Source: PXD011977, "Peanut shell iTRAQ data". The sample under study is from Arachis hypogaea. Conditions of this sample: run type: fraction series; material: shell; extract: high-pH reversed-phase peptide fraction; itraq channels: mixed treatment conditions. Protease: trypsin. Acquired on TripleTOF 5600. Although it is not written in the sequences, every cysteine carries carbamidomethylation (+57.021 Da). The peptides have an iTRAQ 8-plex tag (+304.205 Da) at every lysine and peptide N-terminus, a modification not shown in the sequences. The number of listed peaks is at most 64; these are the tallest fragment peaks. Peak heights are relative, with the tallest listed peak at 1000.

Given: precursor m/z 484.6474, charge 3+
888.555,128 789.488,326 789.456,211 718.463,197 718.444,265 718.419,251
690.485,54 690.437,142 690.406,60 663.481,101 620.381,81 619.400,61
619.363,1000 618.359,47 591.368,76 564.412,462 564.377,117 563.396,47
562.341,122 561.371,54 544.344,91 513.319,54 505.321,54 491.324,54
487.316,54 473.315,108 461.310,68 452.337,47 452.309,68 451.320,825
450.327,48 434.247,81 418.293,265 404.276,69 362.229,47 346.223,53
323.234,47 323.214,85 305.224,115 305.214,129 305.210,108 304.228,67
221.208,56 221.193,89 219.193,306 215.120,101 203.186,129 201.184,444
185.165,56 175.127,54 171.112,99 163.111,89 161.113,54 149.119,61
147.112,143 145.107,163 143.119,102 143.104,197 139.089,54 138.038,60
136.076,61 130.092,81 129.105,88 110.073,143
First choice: LSGGVAVIK
Est. probability: 0.50
Next best: LSGGVAVLK (prob. 0.50)
Measured neutral mass: 1450.920 Da
Peaks accounted for (first sequence): 451.320 y_1, 564.412 y_2, 663.481 y_3, 418.293 b_1, 505.321 b_2, 562.341 b_3, 619.363 b_4, 718.444 b_5, 789.488 b_6, 888.555 b_7, 487.316 b_2-H2O, 544.344 b_3-H2O, 143.119 internal VA-CO, 171.112 internal VA, 305.214 cleaved tag